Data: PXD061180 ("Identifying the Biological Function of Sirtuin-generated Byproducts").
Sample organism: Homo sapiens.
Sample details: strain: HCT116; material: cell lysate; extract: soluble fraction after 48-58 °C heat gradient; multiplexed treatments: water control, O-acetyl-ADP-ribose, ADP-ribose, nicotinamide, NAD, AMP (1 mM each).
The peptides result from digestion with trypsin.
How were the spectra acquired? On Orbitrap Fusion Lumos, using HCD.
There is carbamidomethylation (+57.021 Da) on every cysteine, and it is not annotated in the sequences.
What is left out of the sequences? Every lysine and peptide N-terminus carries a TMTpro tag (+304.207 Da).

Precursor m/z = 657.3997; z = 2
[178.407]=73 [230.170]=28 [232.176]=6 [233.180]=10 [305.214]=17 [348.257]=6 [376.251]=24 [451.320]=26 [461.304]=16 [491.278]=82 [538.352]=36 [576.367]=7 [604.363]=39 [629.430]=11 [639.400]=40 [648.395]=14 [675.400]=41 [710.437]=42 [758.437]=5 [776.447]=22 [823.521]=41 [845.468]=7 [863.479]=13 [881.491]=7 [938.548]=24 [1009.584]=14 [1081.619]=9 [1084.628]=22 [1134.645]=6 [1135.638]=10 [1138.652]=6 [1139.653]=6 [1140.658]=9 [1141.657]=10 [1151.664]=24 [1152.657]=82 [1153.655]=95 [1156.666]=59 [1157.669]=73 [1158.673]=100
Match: ADIATSK
Confidence: 99%
Formula: C45[13C]14H102N10[15N]4O18
Calculated monoisotopic mass: 1312.7848 Da
Error: +0.1 ppm
Explained intensity: 42%
Order not shown by the fragments: none
Assigned peaks:
| m/z | ion |
|---|---|
| 305.214 | whole tag |
| 348.257 | a1 |
| 376.251 | b1 |
| 451.320 | y1 |
| 491.278 | b2 |
| 538.352 | y2 |
| 576.367 | a3 |
| 604.363 | b3 |
| 639.400 | y3 |
| 648.395 | p-H2O^2+ |
| 675.400 | b4 |
| 710.437 | y4 |
| 758.437 | b5-H2O |
| 776.447 | b5 |
| 823.521 | y5 |
| 845.468 | b6-H2O |
| 863.479 | b6 |
| 938.548 | y6 |